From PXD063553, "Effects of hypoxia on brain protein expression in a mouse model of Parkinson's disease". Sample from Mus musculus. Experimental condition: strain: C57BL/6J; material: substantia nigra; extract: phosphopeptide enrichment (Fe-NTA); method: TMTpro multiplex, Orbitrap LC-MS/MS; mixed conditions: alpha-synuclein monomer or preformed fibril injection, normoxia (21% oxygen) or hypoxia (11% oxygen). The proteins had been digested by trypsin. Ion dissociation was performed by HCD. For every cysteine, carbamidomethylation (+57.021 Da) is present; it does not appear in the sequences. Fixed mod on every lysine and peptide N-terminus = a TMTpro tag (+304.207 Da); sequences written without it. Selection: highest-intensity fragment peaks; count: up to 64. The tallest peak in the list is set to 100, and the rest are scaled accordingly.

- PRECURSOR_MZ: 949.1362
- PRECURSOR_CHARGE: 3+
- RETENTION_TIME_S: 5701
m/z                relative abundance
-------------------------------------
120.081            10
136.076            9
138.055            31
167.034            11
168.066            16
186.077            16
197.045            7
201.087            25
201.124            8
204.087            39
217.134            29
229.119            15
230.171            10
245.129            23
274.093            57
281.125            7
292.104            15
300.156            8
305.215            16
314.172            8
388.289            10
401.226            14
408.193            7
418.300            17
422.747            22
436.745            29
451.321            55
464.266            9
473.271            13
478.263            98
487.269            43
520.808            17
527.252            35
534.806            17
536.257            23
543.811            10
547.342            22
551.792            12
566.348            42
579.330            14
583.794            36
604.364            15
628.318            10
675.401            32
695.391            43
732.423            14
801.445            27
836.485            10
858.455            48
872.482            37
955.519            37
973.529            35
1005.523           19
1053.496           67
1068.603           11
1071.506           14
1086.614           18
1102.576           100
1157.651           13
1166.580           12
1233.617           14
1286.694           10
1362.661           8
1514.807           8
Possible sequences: {"LEGAGS[Phospho]ATIAEVEMPFYEDK": "almost certain, 99%"}
Modified residues: phosphorylation on S6
Elemental formula: C111[13C]14H196N23[15N]4O43PS
Monoisotopic mass: 2844.3790 Da
Mass error: +2.7 ppm
Matched intensity: 56%
Bond coverage: 14 of 19
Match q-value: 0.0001
Source protein: Microtubule-associated protein 2 (Map2, P20357)
Taxon: Mus musculus
Precursor neutral mass: 2844.387 Da
Order not fixed by the main ion series: S6-T8, I9-V12
Marked peaks: 451.321 is y1; 566.348 is y2; 695.391 is y3; 858.455 is y4; 1005.523 is y5; 1102.576 is y6; 551.792 is y6^2; 1233.617 is y7; 1362.661 is y8; 418.300 is b1; 547.342 is b2; 604.364 is b3; 675.401 is b4; 732.423 is b5; 1071.506 is b8; 801.445 is b6-H3PO4; 872.482 is b7-H3PO4; 973.529 is b8-H3PO4; 1053.496 is b8-H2O; 1086.614 is b9-H3PO4; 1166.580 is b9-H2O; 1157.651 is b10-H3PO4; 1286.694 is b11-H3PO4; 1514.807 is b13-H3PO4; 201.087 is int(AE); 201.124 is int(EV-CO); 217.134 is int(PF-CO); 229.119 is int(EV); 245.129 is int(PF); 300.156 is int(AEV); 314.172 is int(IAE); 408.193 is int(PFY); 120.081 is F immonium; 136.076 is Y immonium; 305.215 is cleaved tag